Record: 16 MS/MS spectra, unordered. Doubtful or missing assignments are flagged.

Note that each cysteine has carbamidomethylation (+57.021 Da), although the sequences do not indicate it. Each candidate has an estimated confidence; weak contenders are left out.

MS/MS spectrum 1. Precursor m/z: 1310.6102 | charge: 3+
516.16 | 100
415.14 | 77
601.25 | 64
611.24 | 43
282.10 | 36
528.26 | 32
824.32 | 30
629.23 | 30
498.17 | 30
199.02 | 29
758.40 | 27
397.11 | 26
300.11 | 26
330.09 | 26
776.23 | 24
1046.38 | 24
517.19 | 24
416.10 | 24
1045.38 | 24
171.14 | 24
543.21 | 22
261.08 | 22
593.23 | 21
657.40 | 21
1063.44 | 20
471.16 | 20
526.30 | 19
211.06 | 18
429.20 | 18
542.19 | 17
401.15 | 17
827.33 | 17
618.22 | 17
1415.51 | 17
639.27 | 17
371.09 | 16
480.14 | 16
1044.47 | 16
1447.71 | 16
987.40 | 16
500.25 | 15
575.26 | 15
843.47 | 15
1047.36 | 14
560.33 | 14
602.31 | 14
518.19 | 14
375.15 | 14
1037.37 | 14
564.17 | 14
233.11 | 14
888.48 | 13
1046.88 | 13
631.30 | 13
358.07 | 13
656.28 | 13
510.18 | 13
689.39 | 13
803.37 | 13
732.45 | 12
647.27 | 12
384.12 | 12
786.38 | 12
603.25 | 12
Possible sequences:
1) TPTTDIFPYPLAFNLFPHNSQLNEQGYCQEEMK, probability 0.90
Molecular formula: C177H257N43O55S2; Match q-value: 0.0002
Peak assignments: y6 = 824.32, y7 = 987.40, y8 = 1044.47, y11 = 1415.51, y17 2+ = 1046.38, y24 2+ = 1447.71, b2 = 199.02, b3 = 300.11, b4 = 401.15, b5 = 516.16, b6 = 629.23, b7 = 776.23, y2-NH3 = 261.08, b3-H2O = 282.10, b5-H2O = 498.17, b6-H2O = 611.24, b7-H2O = 758.40, a2 = 171.14, a6 = 601.25, y17-H2O 2+ or b18 2+ = 1037.37, b5 M+1 = 517.19

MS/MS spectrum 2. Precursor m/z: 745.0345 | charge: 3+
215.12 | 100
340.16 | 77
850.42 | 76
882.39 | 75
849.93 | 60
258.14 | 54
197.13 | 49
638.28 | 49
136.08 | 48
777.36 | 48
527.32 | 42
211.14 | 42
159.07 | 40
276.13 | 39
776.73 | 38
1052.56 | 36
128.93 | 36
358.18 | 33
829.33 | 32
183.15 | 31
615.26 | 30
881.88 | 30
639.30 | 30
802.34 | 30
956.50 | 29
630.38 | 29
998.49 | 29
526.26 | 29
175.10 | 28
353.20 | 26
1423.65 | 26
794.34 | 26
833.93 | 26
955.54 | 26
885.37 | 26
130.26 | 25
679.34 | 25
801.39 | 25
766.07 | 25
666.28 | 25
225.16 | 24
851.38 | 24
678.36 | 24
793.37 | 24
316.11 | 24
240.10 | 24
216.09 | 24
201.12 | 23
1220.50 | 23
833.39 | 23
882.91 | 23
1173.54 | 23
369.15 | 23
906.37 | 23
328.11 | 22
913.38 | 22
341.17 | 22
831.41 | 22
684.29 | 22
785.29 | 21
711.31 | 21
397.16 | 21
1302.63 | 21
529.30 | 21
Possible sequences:
1) EIDLPLWEGMM(ox)REEVIEK, probability 0.45
2) EIDLPLWEGM(ox)MREEVIEK, probability 0.40
Peak assignments for the first candidate: y2 = 276.13, y11 2+ = 684.29, y12 2+ = 777.36, y13 2+ = 833.39, y14 2+ = 882.39, y17 2+ = 1052.56, b3 = 358.18, b9 2+ = 527.32, b11 2+ = 666.28, b2-H2O = 225.16, b3-H2O = 340.16, a2 = 215.12, W immonium = 159.07

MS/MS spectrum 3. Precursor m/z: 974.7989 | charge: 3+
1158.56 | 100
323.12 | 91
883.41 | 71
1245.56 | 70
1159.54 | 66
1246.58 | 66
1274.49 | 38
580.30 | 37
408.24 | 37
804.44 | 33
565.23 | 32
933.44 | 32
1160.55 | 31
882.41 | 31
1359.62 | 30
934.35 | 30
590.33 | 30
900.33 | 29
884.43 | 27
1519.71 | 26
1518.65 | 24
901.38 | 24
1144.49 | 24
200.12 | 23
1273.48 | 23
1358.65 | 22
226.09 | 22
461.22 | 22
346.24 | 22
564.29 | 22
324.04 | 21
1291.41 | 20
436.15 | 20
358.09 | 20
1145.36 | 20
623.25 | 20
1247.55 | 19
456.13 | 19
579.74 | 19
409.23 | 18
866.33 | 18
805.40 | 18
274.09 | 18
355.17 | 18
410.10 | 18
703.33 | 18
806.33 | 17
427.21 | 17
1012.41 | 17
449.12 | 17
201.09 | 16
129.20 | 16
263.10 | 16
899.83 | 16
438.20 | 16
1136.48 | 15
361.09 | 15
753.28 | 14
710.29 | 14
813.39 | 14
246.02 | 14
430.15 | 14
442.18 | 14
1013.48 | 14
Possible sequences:
1) QPNLEGNFFDELCISPQETIEDAKK, probability 0.99
Molecular formula: C127H196N32O45S; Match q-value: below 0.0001
Peak assignments: y3 = 346.24, y4 = 461.22, y5 = 590.33, y6 = 703.33, y7 = 804.44, y8 = 933.44, y10 = 1158.56, y10 2+ = 580.30, y11 = 1245.56, y11 2+ = 623.25, y12 = 1358.65, y13 = 1518.65, y17 2+ = 1012.41, y23 3+ = 899.83, b2 = 226.09, b7 = 753.28, b8 = 900.33, b3-NH3 = 323.12, b4-NH3 = 436.15, b5-H2O = 564.29, b5-NH3 = 565.23, b8-H2O = 882.41, b10-H2O = 1144.49, b11-H2O = 1273.48, b11-NH3 = 1274.49, y7 M+1 = 805.40, b10-H2O M+1 = 1145.36, y10 M+1 = 1159.54, y11 M+1 = 1246.58, y13 M+1 = 1519.71

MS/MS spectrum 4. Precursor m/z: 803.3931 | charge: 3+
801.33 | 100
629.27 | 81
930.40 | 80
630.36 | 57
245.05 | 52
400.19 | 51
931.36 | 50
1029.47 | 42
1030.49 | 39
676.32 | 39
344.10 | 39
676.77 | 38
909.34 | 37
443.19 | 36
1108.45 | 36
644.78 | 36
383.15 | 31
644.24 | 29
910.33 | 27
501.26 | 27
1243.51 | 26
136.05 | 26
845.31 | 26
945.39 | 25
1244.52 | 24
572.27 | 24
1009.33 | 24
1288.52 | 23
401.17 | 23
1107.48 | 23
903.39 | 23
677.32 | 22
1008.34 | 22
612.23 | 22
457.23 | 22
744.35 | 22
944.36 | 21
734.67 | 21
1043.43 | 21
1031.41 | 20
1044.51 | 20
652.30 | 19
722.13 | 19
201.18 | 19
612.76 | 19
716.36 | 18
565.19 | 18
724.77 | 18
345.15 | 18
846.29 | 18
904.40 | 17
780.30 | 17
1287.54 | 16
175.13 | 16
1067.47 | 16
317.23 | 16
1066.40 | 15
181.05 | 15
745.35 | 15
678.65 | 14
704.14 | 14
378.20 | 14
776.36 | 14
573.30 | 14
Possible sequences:
1) VTTTDSGLQYVDVVEGDGATPQR, probability 0.99
Molecular formula: C101H162N28O40; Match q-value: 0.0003
Peak assignments: y1 = 175.13, y3 = 400.19, y4 = 501.26, y5 = 572.27, y6 = 629.27, y7 = 744.35, y8 = 801.33, y9 = 930.40, y10 = 1029.47, y11 2+ = 565.19, y12 = 1243.51, b2 = 201.18, b9 = 903.39, b10 = 1066.40, y3-NH3 = 383.15, y6-NH3 = 612.23, b7-H2O = 644.24, b22-H2O 2+ = 1108.45, Y immonium = 136.05, y9 M+1 = 931.36, y12 M+1 = 1244.52

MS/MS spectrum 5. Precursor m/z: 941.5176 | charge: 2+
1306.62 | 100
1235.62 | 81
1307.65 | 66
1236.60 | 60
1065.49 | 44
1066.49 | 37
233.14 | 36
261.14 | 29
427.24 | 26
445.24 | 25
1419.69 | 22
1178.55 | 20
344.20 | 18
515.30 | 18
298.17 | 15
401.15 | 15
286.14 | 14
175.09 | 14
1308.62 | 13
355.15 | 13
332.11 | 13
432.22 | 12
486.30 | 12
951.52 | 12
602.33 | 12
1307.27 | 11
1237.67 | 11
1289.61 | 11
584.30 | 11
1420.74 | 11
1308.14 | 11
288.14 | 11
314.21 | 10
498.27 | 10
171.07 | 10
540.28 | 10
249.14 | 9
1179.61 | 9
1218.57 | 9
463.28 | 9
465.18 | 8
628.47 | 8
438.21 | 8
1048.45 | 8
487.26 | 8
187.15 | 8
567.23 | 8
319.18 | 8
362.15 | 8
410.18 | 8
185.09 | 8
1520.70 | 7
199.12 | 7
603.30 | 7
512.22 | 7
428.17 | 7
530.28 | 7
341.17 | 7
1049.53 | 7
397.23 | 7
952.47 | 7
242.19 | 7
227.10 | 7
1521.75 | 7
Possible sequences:
1) LFTTIAGLNCYLNLLR, probability 0.99
Molecular formula: C86H140N22O23S; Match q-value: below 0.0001
Peak assignments: y1 = 175.09, y2 = 288.14, y3 = 401.15, y4 = 515.30, y5 = 628.47, y7 = 951.52, y8 = 1065.49, y9 = 1178.55, y10 = 1235.62, y11 = 1306.62, y12 = 1419.69, y13 = 1520.70, b2 = 261.14, b3 = 362.15, b4 = 463.28, y4-NH3 = 498.27, y8-NH3 = 1048.45, y10-NH3 = 1218.57, y11-NH3 = 1289.61, b3-H2O = 344.20, b4-H2O = 445.24, a2 = 233.14, y7 M+1 = 952.47, y8 M+1 = 1066.49, y9 M+1 = 1179.61, y10 M+1 = 1236.60, y12 M+1 = 1420.74, y13 M+1 = 1521.75

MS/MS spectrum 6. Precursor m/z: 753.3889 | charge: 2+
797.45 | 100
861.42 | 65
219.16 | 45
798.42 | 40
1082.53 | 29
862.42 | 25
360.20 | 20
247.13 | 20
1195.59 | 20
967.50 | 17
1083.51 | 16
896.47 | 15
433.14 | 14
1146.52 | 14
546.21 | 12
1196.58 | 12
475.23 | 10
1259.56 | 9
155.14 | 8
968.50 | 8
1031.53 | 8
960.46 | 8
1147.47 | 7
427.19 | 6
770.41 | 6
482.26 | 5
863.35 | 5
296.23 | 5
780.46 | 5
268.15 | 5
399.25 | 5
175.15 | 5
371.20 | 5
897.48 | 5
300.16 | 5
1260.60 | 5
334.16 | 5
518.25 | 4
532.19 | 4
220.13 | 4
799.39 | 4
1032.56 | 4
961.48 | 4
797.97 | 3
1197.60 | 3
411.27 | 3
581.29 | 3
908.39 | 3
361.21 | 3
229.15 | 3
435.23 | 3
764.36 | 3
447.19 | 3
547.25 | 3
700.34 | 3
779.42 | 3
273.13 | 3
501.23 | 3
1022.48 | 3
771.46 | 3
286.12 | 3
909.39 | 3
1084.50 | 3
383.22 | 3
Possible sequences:
1) M(ox)VIDAVPSIEM(ox)IR, probability 0.99
Molecular formula: C64H112N16O21S2; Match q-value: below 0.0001
Peak assignments: y1 = 175.15, y3 = 435.23, y6 = 764.36, y7 = 861.42, y8 = 960.46, y9 = 1031.53, y10 = 1146.52, y11 = 1259.56, b2 = 247.13, b3 = 360.20, b4 = 475.23, b5 = 546.21, b2-H2O = 229.15, a2 = 219.16, a4 = 447.19, a5 = 518.25, b3 M+1 = 361.21, y7 M+1 = 862.42, y8 M+1 = 961.48, y9 M+1 = 1032.56, y10 M+1 = 1147.47, y11 M+1 = 1260.60

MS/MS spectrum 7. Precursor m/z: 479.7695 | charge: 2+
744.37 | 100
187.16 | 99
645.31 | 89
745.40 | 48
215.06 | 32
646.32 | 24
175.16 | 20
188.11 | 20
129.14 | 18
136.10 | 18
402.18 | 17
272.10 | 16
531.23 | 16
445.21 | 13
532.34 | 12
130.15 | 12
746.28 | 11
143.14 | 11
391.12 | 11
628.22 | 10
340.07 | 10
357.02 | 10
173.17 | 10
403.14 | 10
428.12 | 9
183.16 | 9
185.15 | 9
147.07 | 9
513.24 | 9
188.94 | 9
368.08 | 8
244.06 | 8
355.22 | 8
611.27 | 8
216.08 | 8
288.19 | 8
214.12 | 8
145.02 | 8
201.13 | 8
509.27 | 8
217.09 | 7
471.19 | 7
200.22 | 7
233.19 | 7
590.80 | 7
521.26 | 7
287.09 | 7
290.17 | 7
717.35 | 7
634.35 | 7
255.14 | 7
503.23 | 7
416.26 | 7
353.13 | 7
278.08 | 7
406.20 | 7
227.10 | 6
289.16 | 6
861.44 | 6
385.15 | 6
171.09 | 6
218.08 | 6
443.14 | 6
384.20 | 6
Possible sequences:
1) TLVNELNR, probability 0.99
Molecular formula: C40H71N13O14; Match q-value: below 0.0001
Peak assignments: y1 = 175.16, y2 = 289.16, y3 = 402.18, y4 = 531.23, y5 = 645.31, y6 = 744.37, b2 = 215.06, b4 = 428.12, y2-NH3 = 272.10, y3-H2O = 384.20, y3-NH3 = 385.15, y4-H2O = 513.24, y5-NH3 = 628.22, a2 = 187.16, y5 M+1 = 646.32, y6 M+1 = 745.40

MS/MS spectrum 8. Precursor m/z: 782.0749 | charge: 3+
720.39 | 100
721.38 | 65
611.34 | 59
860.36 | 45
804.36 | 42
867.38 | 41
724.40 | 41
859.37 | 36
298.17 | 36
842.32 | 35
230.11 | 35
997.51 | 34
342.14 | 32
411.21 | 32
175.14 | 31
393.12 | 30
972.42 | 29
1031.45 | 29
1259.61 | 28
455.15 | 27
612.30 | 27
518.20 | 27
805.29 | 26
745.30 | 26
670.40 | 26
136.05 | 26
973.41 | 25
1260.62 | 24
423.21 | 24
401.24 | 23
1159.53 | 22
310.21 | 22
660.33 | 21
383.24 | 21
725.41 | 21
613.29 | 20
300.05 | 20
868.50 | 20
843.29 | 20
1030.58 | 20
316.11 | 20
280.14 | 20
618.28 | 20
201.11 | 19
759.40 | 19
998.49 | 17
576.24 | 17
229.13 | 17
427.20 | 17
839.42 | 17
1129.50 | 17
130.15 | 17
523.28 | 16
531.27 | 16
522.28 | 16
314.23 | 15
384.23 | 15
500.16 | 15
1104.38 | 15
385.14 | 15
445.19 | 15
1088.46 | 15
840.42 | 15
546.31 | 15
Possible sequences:
1) TTDAEINNLITQYFPTVIYK, probability 0.99
Molecular formula: C108H166N24O34; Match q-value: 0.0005
Peak assignments: y2 = 310.21, y3 = 423.21, y4 = 522.28, y6 = 720.39, y7 = 867.38, y8 = 1030.58, y10 = 1259.61, b5 = 518.20, b7 = 745.30, b8 = 859.37, b9 = 972.42, b3-H2O = 300.05, b5-H2O = 500.16, b8-NH3 = 842.32, a2 = 175.14, Y immonium = 136.05, b8-NH3 M+1 = 843.29, y7 M+1 = 868.50, y10 M+1 = 1260.62

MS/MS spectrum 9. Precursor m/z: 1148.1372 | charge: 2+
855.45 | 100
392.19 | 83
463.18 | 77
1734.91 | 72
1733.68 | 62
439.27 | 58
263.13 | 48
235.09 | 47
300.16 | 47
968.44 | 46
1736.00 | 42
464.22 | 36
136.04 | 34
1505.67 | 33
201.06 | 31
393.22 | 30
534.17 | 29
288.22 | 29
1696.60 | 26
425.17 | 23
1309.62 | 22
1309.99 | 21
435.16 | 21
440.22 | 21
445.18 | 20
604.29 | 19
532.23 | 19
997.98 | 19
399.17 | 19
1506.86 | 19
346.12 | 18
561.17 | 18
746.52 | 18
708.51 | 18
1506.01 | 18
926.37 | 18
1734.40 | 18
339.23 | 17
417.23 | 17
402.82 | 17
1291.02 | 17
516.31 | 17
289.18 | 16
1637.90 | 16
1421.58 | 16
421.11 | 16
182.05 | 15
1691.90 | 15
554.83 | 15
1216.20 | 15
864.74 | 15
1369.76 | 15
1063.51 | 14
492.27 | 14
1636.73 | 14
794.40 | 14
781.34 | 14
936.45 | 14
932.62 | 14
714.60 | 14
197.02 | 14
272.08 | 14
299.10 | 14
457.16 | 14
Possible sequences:
1) YVEAVPMPVLEVLPLIEDIR, probability 0.99
Molecular formula: C107H175N23O30S; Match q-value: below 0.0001
Peak assignments: y2 = 288.22, y4 = 532.23, y7 = 855.45, y8 = 968.44, y13 = 1505.67, y14 = 1636.73, y15 = 1733.68, b2 = 263.13, b3 = 392.19, b4 = 463.18, b4-H2O = 445.18, a2 = 235.09, a4 = 435.16, a5 = 534.17, y11 or b12-H2O = 1309.62, b3 M+1 = 393.22, y14 M+1 = 1637.90

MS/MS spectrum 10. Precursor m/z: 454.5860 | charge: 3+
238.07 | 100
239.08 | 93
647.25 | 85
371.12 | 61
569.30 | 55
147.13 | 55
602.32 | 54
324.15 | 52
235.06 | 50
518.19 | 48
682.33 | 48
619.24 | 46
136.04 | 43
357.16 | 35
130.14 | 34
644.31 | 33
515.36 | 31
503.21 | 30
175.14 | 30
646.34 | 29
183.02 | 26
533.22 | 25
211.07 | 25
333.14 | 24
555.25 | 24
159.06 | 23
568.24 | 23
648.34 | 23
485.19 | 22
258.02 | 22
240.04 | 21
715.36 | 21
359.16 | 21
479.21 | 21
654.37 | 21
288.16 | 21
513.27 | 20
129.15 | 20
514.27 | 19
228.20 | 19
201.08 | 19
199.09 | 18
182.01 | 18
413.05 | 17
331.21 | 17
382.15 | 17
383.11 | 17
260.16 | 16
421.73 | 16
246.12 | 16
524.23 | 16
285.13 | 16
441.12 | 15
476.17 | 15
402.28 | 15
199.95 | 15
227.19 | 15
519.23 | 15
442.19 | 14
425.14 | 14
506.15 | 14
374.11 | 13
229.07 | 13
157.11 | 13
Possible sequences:
1) RVDFEIVEQVK, probability 0.99
Molecular formula: C61H100N16O19; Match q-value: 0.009
Peak assignments: y1 = 147.13, y2 = 246.12, y3 = 374.11, y4 = 503.21, y5 = 602.32, y6 = 715.36, b3 = 371.12, b4 = 518.19, b5 = 647.25, b5 2+ = 324.15, y4-H2O = 485.19, b2-H2O = 238.07, a2 or y2-H2O = 228.20, b4 M+1 = 519.23, b5 M+1 = 648.34

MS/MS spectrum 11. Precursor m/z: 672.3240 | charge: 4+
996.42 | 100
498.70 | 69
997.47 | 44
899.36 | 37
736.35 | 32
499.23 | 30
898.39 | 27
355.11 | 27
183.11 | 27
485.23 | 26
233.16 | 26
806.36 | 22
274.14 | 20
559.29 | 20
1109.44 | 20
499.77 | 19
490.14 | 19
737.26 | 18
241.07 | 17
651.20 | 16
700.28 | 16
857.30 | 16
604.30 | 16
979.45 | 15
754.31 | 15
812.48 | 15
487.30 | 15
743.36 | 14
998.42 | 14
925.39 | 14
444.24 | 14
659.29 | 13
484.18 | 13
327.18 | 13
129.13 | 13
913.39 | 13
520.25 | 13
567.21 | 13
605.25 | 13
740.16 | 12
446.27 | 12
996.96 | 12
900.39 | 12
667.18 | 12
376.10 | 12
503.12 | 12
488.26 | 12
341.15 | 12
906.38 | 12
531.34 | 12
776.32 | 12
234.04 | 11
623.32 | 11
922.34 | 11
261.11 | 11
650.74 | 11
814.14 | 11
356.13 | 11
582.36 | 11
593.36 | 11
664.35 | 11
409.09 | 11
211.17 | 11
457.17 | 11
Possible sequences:
1) EENFFAHTLFDEPLPYNHGGPVR, probability 0.99
Molecular formula: C124H172N32O36; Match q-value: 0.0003
Peak assignments: y2 = 274.14, y5 = 485.23, y7 = 736.35, y8 = 899.36, y9 = 996.42, y9 2+ = 498.70, y10 = 1109.44, y16 2+ = 906.38, b4 = 520.25, b5 = 667.18, y9-NH3 = 979.45, b2-H2O = 241.07, b3-H2O = 355.11, b4-NH3 = 503.12, b7-H2O = 857.30, y6-H2O or y11 2+ = 604.30, y7 M+1 = 737.26, y8 M+1 = 900.39

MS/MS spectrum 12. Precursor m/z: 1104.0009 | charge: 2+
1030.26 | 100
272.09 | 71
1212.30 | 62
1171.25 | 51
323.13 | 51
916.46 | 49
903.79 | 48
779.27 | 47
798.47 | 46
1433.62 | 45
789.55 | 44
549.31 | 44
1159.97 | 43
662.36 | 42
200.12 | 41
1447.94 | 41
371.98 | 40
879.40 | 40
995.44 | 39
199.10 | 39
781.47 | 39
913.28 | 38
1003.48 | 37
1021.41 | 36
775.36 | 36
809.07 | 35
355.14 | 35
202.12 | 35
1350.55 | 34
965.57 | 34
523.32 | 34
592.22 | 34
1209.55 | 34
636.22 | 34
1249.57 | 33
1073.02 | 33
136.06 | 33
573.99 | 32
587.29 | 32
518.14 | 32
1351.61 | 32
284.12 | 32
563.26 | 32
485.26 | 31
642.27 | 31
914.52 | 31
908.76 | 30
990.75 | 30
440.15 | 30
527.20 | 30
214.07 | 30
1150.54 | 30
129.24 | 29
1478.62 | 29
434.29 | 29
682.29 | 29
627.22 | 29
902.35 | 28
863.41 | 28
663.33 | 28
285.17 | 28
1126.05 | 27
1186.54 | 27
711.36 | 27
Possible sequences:
1) DVGVFM(ox)GACNYDSILLM(ox)NR, probability 0.90
Molecular formula: C93H147N25O31S3; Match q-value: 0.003
Peak assignments: y4 = 549.31, y5 = 662.36, y6 = 775.36, b3 = 272.09, b5 = 518.14, Y immonium = 136.06

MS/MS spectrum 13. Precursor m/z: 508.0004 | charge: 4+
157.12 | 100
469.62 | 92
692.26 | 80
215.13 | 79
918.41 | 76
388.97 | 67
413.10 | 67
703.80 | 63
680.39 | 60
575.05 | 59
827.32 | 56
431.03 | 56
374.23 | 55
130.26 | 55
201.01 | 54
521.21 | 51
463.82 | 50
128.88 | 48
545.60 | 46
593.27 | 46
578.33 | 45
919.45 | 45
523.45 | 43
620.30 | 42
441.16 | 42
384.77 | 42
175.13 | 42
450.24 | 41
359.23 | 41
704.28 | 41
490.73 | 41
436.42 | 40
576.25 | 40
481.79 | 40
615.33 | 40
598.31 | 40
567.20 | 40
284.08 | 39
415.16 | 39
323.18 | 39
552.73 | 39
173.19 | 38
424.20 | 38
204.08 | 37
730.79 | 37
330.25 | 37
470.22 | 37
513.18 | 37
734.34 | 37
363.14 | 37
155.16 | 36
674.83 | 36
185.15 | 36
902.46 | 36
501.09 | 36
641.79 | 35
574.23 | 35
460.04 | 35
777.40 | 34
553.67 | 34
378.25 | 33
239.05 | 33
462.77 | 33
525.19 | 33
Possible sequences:
1) LAEIAAAHTYSEM(ox)NHAVGK, probability 0.90
Molecular formula: C87H137N25O29S; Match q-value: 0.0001
Peak assignments: y2 = 204.08, y4 = 374.23, y13 2+ = 730.79, b2 = 185.15, b8 = 777.40, b10 2+ = 521.21, a2 = 157.12

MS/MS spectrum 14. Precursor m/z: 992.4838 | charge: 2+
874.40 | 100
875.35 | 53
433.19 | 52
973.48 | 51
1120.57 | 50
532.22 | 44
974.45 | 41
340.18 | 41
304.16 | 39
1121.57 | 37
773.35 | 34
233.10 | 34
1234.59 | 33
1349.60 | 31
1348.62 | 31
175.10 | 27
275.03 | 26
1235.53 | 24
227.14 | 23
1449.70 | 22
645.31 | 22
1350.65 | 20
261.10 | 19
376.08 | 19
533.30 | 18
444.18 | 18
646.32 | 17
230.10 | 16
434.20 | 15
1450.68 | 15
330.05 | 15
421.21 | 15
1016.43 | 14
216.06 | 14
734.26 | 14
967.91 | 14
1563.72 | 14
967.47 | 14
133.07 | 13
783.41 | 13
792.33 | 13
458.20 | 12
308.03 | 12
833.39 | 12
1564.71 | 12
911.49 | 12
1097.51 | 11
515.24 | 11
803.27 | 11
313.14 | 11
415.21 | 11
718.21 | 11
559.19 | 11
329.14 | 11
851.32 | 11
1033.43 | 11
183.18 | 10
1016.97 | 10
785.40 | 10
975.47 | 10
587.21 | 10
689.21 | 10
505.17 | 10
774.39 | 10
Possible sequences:
1) IFCNTNNFVTQIVEER, probability 0.99
Molecular formula: C86H134N24O28S; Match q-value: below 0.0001
Peak assignments: y1 = 175.10, y2 = 304.16, y3 = 433.19, y4 = 532.22, y5 = 645.31, y6 = 773.35, y7 = 874.40, y8 = 973.48, y9 = 1120.57, y10 = 1234.59, y11 = 1348.62, y12 = 1449.70, y13 = 1563.72, b2 = 261.10, b3 = 421.21, y3-H2O = 415.21, y4-NH3 = 515.24, a2 = 233.10, y3 M+1 = 434.20, y4 M+1 = 533.30, y6 M+1 = 774.39, y7 M+1 = 875.35, y9 M+1 = 1121.57, y10 M+1 = 1235.53, y11 M+1 = 1349.60, y12 M+1 = 1450.68, y13 M+1 = 1564.71

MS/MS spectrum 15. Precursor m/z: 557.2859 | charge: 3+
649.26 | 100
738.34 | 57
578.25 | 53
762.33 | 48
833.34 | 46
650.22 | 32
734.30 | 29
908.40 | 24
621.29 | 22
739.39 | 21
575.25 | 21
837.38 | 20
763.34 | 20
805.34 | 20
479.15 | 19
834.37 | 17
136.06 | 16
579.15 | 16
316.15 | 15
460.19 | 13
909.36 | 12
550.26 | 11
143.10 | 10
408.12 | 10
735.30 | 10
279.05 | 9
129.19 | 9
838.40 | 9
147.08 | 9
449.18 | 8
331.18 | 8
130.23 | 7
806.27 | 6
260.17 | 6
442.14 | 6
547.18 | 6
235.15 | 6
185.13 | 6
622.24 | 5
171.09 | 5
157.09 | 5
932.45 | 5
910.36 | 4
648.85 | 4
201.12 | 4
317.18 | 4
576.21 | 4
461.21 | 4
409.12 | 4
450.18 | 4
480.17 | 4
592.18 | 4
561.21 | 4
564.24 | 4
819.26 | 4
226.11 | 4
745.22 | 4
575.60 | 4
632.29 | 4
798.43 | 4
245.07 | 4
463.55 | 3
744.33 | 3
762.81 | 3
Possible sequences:
1) RYEEAIAVYDEAIK, probability 0.99
Molecular formula: C75H116N18O25; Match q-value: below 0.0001
Peak assignments: y1 = 147.08, y2 = 260.17, y3 = 331.18, y4 = 460.19, y5 = 575.25, y6 = 738.34, y7 = 837.38, y8 = 908.40, b3 = 449.18, b4 = 578.25, b5 = 649.26, b7 = 833.34, b8 = 932.45, b4-NH3 = 561.21, b5-NH3 = 632.29, b6-H2O = 744.33, b7-H2O 2+ = 408.12, a4 = 550.26, a5 = 621.29, a6 = 734.30, b6 or b13 2+ = 762.33, Y immonium = 136.06, y4 M+1 = 461.21, b4 M+1 = 579.15, b5 M+1 = 650.22, y6 M+1 = 739.39, b7 M+1 = 834.37, y7 M+1 = 838.40, y8 M+1 = 909.36

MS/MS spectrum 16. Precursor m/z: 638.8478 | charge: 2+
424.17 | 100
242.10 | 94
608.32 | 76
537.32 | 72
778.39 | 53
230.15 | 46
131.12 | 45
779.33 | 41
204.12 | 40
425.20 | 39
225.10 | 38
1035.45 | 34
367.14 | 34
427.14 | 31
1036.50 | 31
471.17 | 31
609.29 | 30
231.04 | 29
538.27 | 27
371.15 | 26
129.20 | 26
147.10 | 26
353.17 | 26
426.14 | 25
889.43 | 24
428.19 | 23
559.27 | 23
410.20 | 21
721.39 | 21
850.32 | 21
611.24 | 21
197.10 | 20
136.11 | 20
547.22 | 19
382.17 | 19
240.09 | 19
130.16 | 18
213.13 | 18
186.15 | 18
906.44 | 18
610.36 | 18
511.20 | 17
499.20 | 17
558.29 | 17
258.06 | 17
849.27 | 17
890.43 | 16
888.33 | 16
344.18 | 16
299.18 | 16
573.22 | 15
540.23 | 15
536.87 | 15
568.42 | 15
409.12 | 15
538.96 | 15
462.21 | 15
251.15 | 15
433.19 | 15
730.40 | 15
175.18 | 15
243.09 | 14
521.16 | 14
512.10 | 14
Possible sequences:
1) LQEQGIAIGYGK, probability 0.99
Molecular formula: C57H93N15O18; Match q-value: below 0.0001
Peak assignments: y1 = 147.10, y2 = 204.12, y3 = 367.14, y4 = 424.17, y5 = 537.32, y6 = 608.32, y7 = 721.39, y8 = 778.39, y9 = 906.44, y10 = 1035.45, b2 = 242.10, b3 = 371.15, b4 = 499.20, y9-NH3 = 889.43, b2-NH3 = 225.10, b3-H2O = 353.17, a4 = 471.17, Y immonium = 136.11, y4 M+1 = 425.20, y6 M+1 = 609.29, y9-NH3 M+1 = 890.43

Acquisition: Source organism: Trichodesmium erythraeum IMS101. Recorded for this sample: strain: IMS101. Protein cleavage by trypsin. Instrument for these spectra: Orbitrap Fusion. Fragment masses are of low resolution, good to about 0.5 m/z.